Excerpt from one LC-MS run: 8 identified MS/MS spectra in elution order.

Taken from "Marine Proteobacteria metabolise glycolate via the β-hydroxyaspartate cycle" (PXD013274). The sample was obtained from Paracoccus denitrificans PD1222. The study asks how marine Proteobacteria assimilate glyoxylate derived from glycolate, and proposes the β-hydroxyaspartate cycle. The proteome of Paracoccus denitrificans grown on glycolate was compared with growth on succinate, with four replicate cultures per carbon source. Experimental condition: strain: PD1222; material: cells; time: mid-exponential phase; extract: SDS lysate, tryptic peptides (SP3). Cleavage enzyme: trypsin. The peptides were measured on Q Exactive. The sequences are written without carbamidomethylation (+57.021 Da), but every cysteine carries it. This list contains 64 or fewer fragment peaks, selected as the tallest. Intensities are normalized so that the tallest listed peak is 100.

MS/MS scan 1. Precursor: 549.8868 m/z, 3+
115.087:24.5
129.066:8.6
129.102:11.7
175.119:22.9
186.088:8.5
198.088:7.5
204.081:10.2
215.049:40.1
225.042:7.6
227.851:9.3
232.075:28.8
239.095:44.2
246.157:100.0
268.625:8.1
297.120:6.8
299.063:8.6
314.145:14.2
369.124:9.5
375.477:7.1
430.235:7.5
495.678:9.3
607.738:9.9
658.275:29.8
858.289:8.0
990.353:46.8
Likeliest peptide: ACGQQIGCDHCDAR
How sure: probable, 90%
Also possible: n/a
Fragment matches: 175.119: y1, 246.157: y2, 658.275: y5, 990.353: y8, 495.678: y8^2, 232.075: b2, 607.738: y10-NH3^2, 204.081: a2, 186.088: int(GQ), 314.145: int(GQQ)

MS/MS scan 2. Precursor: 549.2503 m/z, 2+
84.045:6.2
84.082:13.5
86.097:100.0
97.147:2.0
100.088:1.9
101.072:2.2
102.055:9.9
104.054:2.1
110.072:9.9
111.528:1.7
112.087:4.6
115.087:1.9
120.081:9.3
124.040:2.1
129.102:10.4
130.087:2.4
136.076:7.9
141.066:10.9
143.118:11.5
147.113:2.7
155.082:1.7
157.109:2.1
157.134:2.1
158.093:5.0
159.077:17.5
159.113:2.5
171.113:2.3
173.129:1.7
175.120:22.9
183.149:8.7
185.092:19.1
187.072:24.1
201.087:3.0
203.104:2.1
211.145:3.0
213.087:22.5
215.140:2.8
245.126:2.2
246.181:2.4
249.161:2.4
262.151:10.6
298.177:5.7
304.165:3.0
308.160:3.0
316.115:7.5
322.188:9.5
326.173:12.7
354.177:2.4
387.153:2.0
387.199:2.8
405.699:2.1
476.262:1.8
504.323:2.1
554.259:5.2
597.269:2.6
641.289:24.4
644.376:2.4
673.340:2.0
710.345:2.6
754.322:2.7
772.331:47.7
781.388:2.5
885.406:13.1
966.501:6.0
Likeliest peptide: DPIMSYESR
How sure: secure, 99%
Also possible: n/a
Fragment matches: 175.120: y1, 262.151: y2, 554.259: y4, 641.289: y5, 772.331: y6, 885.406: y7, 213.087: b2, 326.173: b3, 157.109: y1-H2O, 158.093: y1-NH3, 245.126: y2-NH3, 754.322: y6-H2O, 308.160: b3-H2O, 185.092: a2, 298.177: a3, 183.149: int(PI-CO), 211.145: int(PI), 84.045: imm(E-H2O), 86.097: imm(L/I), 102.055: imm(E), 104.054: imm(M), 112.087: imm(R-NH3), 136.076: imm(Y)

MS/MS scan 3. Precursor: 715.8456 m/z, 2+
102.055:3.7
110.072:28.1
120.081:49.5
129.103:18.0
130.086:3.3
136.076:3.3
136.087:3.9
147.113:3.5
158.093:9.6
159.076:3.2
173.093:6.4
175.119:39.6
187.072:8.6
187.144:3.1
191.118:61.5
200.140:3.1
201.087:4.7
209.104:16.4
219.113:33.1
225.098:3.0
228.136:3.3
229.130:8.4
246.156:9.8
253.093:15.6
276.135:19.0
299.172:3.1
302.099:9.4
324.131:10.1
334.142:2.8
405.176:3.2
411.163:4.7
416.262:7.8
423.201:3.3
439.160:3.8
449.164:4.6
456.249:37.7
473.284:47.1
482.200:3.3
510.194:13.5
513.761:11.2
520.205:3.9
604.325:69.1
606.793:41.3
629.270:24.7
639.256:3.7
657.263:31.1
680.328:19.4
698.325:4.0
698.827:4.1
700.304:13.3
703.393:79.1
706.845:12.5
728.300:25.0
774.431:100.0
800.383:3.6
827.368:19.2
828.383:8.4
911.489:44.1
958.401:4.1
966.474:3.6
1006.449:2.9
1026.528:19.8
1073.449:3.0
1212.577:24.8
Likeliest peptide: AFGEDHAVMGGLAR
How sure: secure, 99%
Also possible: n/a
Fragment matches: 175.119: y1, 246.156: y2, 416.262: y4, 473.284: y5, 604.325: y6, 703.393: y7, 774.431: y8, 911.489: y9, 456.249: y9^2, 513.761: y10^2, 1212.577: y12, 606.793: y12^2, 680.328: y13^2, 219.113: b2, 276.135: b3, 405.176: b4, 520.205: b5, 657.263: b6, 728.300: b7, 827.368: b8, 958.401: b9, 158.093: y1-NH3, 229.130: y2-NH3, 639.256: b6-H2O, 191.118: a2, 629.270: a6, 700.304: a7, 706.845: parent-H2O^2, 159.076: int(GE-CO), 187.072: int(GE), 209.104: int(HA), 225.098: int(DH-CO), 228.136: int(GGL), 253.093: int(DH), 299.172: int(GGLA), 302.099: int(GED), 324.131: int(DHA), 334.142: int(FGE), 423.201: int(DHAV), 439.160: int(GEDH), 449.164: int(FGED), 102.055: imm(E), 110.072: imm(H), 120.081: imm(F)

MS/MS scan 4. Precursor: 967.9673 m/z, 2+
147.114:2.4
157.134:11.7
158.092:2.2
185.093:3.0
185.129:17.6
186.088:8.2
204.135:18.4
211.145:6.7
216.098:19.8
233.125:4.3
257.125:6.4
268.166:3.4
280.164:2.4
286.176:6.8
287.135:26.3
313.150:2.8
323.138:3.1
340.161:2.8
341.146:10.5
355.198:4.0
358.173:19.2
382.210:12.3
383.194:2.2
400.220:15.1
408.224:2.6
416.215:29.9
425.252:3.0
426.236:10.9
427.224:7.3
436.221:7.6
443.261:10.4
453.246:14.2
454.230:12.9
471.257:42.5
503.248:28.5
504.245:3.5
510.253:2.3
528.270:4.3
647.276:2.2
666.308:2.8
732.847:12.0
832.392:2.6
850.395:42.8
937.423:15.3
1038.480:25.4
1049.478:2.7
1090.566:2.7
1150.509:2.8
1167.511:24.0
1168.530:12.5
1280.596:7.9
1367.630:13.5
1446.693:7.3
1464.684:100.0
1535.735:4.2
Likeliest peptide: ALTNAPSIETSPSYSPDGK
How sure: secure, 99%
Also possible: n/a
Fragment matches: 147.114: y1, 204.135: y2, 416.215: y4, 503.248: y5, 666.308: y6, 850.395: y8, 937.423: y9, 1038.480: y10, 1167.511: y11, 1280.596: y12, 1367.630: y13, 1464.684: y14, 732.847: y14^2, 1535.735: y15, 185.129: b2, 286.176: b3, 400.220: b4, 471.257: b5, 832.392: y8-H2O, 1446.693: y14-H2O, 268.166: b3-H2O, 382.210: b4-H2O, 383.194: b4-NH3, 453.246: b5-H2O, 454.230: b5-NH3, 157.134: a2, 443.261: a5, 158.092: int(NA-CO), 185.093: int(PS), 186.088: int(NA), 216.098: int(TN), 287.135: int(TNA), 528.270: int(PSIET)

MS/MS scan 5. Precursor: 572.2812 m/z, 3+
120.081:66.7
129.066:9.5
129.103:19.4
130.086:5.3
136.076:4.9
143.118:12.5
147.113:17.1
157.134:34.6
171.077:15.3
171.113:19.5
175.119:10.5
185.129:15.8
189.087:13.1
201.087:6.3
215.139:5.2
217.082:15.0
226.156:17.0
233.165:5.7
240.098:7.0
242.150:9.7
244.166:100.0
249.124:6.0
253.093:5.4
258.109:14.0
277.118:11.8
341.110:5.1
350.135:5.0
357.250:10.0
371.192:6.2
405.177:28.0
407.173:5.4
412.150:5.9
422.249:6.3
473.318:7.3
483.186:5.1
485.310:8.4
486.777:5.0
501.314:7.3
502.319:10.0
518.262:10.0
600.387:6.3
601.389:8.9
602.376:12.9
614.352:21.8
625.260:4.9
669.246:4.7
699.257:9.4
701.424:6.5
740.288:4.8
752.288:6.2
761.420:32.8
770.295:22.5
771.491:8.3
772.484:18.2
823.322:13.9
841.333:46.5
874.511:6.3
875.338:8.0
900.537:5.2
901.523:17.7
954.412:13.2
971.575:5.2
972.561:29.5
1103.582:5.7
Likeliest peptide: TDETHDAALFEQIPK
How sure: secure, 99%
Also possible: n/a
Fragment matches: 147.113: y1, 244.166: y2, 357.250: y3, 485.310: y4, 614.352: y5, 761.420: y6, 874.511: y7, 217.082: b2, 699.257: b6, 350.135: b6^2, 770.295: b7, 841.333: b8, 954.412: b9, 129.103: y1-H2O, 130.086: y1-NH3, 226.156: y2-H2O, 752.288: b7-H2O, 823.322: b8-H2O, 189.087: a2, 157.134: int(AL-CO), 185.129: int(AL), 240.098: int(EQ-H2O), 249.124: int(FE-CO), 253.093: int(HD), 258.109: int(EQ), 277.118: int(FE), 405.177: int(FEQ), 483.186: int(DETH), 518.262: int(LFEQ), 120.081: imm(F)
Likely co-fragmented peptide: VAAEGLVGVAVR [z=2] - 171.113: b2, 175.119: y1, 242.150: b3, 371.192: b4, 501.314: y5, 600.387: y6

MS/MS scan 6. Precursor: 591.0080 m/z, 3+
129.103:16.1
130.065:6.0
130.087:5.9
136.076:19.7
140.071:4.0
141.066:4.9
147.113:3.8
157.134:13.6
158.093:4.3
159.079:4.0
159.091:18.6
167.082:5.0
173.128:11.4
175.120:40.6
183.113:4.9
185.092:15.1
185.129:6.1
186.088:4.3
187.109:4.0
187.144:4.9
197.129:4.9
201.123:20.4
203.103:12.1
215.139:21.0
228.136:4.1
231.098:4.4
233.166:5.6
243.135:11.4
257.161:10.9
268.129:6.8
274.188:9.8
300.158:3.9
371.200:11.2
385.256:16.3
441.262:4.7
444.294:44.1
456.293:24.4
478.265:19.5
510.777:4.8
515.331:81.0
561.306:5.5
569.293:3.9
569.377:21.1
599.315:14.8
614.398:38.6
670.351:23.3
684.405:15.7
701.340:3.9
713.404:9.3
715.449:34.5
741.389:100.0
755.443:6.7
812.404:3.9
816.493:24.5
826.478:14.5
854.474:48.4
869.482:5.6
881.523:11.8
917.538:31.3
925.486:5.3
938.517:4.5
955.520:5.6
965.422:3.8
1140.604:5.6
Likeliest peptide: IRDVDAAITTTVAGIVR
How sure: secure, 99%
Also possible: n/a
Fragment matches: 175.120: y1, 274.188: y2, 444.294: y4, 515.331: y5, 614.398: y6, 715.449: y7, 816.493: y8, 917.538: y9, 599.315: b5, 300.158: b5^2, 670.351: b6, 741.389: b7, 371.200: b7^2, 854.474: b8, 955.520: b9, 478.265: b9^2, 158.093: y1-NH3, 257.161: y2-NH3, 1140.604: b11-NH3, 826.478: a8, 157.134: int(AI-CO), 173.128: int(TV-CO), 183.113: int(TV-H2O), 185.092: int(TT-H2O), 185.129: int(AI), 187.144: int(IT-CO), 197.129: int(IT-H2O), 201.123: int(TV), 203.103: int(TT), 215.139: int(IT), 228.136: int(VAG)
Likely co-fragmented peptide: LETEIDAMNADLAPLR [z=3] - 243.135: b2, 385.256: y3, 456.293: y4, 569.377: y5, 684.405: y6, 701.340: b6, 755.443: y7, 869.482: y8

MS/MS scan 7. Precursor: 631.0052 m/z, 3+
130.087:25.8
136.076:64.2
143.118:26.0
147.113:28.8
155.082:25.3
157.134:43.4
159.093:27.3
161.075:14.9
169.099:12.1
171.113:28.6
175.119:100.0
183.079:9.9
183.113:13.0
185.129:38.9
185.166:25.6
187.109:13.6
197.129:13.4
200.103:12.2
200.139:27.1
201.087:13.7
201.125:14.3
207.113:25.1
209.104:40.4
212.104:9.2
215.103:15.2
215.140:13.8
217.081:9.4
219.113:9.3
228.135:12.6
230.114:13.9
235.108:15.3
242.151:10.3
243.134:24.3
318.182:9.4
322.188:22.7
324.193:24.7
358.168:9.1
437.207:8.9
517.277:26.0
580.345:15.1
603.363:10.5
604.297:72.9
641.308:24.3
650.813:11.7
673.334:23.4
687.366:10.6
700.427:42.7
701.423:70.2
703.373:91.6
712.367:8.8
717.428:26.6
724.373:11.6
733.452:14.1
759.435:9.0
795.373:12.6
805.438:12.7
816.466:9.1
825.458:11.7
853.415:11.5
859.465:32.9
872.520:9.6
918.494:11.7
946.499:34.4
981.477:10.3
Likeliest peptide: QVLAVSFAESGVVSNVER
How sure: probable, 90%
Also possible: n/a
Fragment matches: 175.119: y1, 517.277: y4, 703.373: y6, 859.465: y8, 946.499: y9, 228.135: b2, 816.466: b8, 324.193: b3-NH3, 580.345: b6-H2O, 200.139: a2

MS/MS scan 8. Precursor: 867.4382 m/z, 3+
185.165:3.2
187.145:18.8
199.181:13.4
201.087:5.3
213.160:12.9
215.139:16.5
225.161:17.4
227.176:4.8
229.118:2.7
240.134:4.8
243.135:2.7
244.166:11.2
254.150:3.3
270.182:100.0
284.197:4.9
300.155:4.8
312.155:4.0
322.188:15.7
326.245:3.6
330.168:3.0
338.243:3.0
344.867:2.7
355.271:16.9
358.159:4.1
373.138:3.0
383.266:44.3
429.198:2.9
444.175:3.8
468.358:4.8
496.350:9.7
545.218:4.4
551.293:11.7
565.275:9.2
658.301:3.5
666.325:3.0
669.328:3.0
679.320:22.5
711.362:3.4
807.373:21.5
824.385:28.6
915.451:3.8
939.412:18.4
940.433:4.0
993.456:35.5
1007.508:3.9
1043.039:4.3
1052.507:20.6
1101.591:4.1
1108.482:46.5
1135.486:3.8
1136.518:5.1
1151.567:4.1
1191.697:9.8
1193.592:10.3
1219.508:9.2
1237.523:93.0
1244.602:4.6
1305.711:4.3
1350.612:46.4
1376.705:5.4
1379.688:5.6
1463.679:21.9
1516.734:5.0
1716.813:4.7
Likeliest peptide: ITDADAALIAEHDLVLDGTDSFAAR
How sure: probable, 90%
Also possible: n/a
Fragment matches: 551.293: y5, 666.325: y6, 824.385: y8, 939.412: y9, 1052.507: y10, 1151.567: y11, 1379.688: y13, 1516.734: y14, 1716.813: y16, 915.451: y17^2, 1007.508: y19^2, 1043.039: y20^2, 1193.592: y23^2, 215.139: b2, 330.168: b3, 658.301: b7, 807.373: y8-NH3, 312.155: b3-H2O, 187.145: a2, 326.245: int(LVL)